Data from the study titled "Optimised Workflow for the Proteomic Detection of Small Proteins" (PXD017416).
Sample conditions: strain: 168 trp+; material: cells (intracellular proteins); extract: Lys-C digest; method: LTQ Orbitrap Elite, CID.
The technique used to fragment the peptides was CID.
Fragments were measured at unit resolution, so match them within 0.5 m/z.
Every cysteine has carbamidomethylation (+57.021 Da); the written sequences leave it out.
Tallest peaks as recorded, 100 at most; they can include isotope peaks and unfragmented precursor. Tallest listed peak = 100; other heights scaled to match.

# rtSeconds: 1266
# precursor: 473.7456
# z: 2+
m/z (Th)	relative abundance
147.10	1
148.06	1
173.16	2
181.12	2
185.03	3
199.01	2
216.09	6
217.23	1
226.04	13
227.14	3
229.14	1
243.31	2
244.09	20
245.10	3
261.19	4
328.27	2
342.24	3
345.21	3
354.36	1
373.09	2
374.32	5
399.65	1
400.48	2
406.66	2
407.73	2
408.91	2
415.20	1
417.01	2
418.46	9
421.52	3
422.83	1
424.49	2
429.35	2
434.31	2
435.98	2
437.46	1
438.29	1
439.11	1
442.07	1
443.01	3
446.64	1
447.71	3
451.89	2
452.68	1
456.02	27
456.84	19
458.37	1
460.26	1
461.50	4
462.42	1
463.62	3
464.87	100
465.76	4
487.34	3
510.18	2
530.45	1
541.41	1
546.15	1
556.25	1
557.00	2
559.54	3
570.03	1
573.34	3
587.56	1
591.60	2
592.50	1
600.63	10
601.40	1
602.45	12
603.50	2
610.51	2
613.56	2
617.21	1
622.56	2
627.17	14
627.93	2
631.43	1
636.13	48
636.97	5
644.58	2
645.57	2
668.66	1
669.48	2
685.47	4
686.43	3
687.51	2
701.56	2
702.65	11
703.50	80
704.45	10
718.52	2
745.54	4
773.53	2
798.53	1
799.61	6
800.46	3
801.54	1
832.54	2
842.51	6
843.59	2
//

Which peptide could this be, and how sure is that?
#1 NETDLLNK: 99%

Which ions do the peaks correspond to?
y2: 261.19
y3: 374.32
y4: 487.34
y5: 602.45
y6: 703.50
b2: 244.09
b3: 345.21
b5: 573.34
b7: 800.46
y2-H2O: 243.31
y6-H2O: 685.47
b2-H2O: 226.04
a2: 216.09
precursor-H2O 2+: 464.87
y5 13C: 603.50
y6 13C: 704.45
b7 13C: 801.54

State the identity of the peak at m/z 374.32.
The signal at m/z 374.32 is annotated y3: the last 3 residues (LNK), charge 1+.